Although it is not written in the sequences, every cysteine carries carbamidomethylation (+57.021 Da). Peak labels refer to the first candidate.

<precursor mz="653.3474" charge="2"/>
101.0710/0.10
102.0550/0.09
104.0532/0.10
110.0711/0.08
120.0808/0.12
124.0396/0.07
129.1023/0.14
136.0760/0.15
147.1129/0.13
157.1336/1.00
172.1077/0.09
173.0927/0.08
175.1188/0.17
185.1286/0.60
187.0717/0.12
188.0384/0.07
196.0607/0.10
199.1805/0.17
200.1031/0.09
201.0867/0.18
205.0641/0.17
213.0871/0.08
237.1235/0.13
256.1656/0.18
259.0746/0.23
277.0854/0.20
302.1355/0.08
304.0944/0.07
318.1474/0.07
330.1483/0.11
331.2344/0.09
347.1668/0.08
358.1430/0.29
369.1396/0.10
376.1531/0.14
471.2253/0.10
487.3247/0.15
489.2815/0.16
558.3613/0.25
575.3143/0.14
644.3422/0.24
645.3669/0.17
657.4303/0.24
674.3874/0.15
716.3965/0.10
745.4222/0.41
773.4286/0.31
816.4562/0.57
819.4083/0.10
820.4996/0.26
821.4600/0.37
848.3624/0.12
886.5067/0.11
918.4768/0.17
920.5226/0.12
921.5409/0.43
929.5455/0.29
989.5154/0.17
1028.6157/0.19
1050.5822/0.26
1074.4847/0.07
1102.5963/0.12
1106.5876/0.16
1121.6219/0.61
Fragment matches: 821.46 y7 | 644.34 p-H2O²⁺ | 175.12 y1 | 1106.59 y10 | 674.39 y6 | 575.31 y5 | 120.08 imm F | 920.52 y8 | 369.14 b4-NH3 | 101.07 a1 | 172.11 a2 | 200.10 b2 | 102.06 imm E
Candidate peptides:
#1 QAGEVFVTLADR (fairly confident, 90%)
Chemical formula: C57H92N16O19
Precursor error: +6.0 ppm
Intensity explained: 16%
Stretches of unproven order: Q1-A2, G3-E4, T8-D11
Probably co-isolated: EM[+15.9949]VLAGELGTIR/2 at m/z 652.85, with 277.09 b2 | 376.15 b3 | 745.42 y7 | 816.46 y8 | 929.55 y9 | 1028.62 y10

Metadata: Protein digestion was performed with trypsin. Mass spectrometer Orbitrap Exploris 480, fragmentation HCD.